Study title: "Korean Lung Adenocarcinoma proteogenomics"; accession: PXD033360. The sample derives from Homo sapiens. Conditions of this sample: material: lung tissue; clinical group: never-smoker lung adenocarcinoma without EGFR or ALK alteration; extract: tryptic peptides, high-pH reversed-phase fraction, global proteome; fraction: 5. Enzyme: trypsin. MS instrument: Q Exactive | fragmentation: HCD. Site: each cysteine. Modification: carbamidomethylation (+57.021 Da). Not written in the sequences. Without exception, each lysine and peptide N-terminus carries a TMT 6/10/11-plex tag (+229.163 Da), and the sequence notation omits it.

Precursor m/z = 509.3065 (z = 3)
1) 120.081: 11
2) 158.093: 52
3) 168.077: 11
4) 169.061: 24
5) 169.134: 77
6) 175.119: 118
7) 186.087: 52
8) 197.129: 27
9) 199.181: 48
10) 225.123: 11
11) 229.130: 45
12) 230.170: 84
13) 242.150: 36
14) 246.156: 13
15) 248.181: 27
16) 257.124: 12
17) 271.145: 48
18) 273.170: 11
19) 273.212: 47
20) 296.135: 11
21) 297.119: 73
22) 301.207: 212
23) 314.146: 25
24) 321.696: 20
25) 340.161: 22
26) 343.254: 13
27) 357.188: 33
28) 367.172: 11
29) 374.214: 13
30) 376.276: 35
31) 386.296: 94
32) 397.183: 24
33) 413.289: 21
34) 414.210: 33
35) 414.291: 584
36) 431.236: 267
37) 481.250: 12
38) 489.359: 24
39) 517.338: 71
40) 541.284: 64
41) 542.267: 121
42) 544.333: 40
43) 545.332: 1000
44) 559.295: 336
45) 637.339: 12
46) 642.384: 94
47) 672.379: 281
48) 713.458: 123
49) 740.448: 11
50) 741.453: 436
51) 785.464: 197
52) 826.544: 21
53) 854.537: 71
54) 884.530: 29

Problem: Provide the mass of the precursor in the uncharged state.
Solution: M = (m/z − 1.00728) × 3 = 1524.898 Da.

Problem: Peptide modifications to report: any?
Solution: No reportable modification.

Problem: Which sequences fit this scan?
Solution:
1. ALMPVLLQGQAR (99%)

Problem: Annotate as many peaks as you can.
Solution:
y1 175.119
y2 246.156
y3 374.214
y4 431.236
y5 559.295
y6 672.379
y7 785.464
y8 884.530
b1 301.207
b2 414.291
b3 545.332
b4 642.384
b5 741.453
b6 854.537
y1-NH3 158.093
y2-NH3 229.130
y3-NH3 357.188
y4-NH3 414.210
y5-NH3 542.267
a1 273.212
a2 386.296
a3 517.338
a5 713.458
a6 826.544
internal PV-CO 169.134
internal QG 186.087
internal PV 197.129
internal LQ 242.150
internal GQA 257.124
internal QGQ 314.146
intact tag 230.170

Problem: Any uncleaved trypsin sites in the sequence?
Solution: No missed cleavages.

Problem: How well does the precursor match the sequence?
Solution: Error in ppm: -2.4 (calculated m/z 509.3077).